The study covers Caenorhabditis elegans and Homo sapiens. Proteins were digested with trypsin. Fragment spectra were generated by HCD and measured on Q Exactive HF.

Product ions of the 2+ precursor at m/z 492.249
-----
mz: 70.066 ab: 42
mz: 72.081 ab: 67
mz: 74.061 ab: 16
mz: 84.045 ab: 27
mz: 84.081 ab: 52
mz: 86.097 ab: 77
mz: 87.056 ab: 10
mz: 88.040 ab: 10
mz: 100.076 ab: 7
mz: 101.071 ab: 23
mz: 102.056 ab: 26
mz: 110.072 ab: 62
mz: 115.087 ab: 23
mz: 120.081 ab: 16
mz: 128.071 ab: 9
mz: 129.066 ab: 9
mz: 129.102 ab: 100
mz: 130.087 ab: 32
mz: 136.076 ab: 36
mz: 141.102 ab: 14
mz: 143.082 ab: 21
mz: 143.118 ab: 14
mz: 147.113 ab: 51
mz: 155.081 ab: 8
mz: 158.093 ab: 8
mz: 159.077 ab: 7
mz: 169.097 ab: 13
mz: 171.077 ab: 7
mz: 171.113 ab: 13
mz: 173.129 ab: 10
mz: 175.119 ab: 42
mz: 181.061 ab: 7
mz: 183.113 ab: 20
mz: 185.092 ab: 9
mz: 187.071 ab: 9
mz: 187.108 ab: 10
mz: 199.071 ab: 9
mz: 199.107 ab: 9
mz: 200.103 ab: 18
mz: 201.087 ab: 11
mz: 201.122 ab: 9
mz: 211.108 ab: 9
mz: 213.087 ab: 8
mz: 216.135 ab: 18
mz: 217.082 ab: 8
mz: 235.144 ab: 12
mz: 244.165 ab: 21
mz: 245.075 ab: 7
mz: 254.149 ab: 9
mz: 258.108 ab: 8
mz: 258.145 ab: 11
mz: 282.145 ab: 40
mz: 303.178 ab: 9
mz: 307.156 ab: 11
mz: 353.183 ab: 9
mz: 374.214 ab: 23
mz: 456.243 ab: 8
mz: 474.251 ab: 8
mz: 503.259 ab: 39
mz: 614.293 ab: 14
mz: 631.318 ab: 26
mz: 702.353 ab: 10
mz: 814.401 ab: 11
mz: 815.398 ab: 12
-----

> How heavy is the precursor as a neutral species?
982.483 Da = 2 × (m/z − 1.00728).

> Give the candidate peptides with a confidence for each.
[Gln->pyro-Glu]-QVAAQEAQR
Estimated confidence: 0.99

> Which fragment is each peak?
imm V	72.08
y1	175.12
b3	282.15
y4	503.26
a1	84.05
imm E	102.06
y5	631.32
imm Q	101.07
y3	374.21
a2	183.11
y5-NH3	614.29
y5-H2O^2	307.16
y6	702.35
b2	211.11
a3	254.15
y2	303.18
b4	353.18
y1-NH3	158.09

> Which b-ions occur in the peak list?
b2, b3 and b4.

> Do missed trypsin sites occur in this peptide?
Zero missed sites.

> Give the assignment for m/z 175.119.
The annotation at m/z 175.119 is y1, which stands for the last residue (R), charge 1+.

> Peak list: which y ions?
y1, y2, y3, y4, y5 and y6.